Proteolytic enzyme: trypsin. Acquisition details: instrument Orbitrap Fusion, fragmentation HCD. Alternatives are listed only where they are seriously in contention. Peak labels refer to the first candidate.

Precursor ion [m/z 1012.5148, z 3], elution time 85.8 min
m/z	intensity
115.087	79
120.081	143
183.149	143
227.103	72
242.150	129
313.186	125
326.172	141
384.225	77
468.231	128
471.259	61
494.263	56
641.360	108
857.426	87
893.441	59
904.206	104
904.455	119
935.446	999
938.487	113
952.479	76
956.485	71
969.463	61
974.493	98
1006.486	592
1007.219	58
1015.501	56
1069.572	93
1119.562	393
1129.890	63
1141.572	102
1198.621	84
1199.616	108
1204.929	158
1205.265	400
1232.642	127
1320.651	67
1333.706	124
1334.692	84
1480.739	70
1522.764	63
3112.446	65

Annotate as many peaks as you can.
m/z 494.26: y4+
m/z 935.45: y8+
m/z 468.23: y8++
m/z 1006.49: y9+
m/z 1119.56: y10+
m/z 1232.64: y11+
m/z 1333.71: y12+
m/z 1480.74: y13+
m/z 242.15: b3+
m/z 313.19: b4+
m/z 384.23: b5+
m/z 471.26: b6+
m/z 641.36: b8+
m/z 857.43: b10+
m/z 1069.57: b12+
m/z 1198.62: b13+
m/z 938.49: b11-H2O+
m/z 115.09: a2+
m/z 120.08: imm F
m/z 1199.62: b13+ 13C

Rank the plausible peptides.
AAVAASGLN(deam)TVLEGDGQFTLLAPTNEAFEK
Match probability: 0.95

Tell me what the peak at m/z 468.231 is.
The signal at m/z 468.231 corresponds to y8++, namely the last 8 residues (PTNEAFEK), charge 2+.

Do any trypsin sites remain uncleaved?
None were missed.

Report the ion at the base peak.
At m/z 935.446: y8+, corresponding to the last 8 residues (PTNEAFEK), charge 1+.

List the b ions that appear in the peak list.
b3, b4, b5, b6, b8, b10, b12 and b13.